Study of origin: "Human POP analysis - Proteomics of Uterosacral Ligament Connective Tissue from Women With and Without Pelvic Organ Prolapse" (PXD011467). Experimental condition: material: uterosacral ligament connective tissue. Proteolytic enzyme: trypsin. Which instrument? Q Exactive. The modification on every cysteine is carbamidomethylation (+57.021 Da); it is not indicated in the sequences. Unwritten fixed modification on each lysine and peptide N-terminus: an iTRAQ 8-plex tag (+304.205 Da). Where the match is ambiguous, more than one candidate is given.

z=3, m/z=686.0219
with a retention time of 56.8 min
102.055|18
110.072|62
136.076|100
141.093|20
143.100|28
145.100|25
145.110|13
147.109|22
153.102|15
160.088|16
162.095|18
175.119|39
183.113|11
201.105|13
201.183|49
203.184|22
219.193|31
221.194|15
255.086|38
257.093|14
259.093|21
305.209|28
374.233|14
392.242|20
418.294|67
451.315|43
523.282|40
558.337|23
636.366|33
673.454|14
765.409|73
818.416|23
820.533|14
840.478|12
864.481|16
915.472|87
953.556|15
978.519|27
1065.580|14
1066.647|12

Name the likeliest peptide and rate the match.
SMLEVNYPMENGIVR, almost certain

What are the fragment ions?
* 102.055 = E immonium
* 136.076 = Y immonium
* 175.119 = y1
* 305.209 = whole tag
* 392.242 = b1
* 523.282 = b2
* 558.337 = y5
* 636.366 = b3
* 765.409 = b4
* 818.416 = y7
* 864.481 = b5
* 915.472 = y8
* 978.519 = b6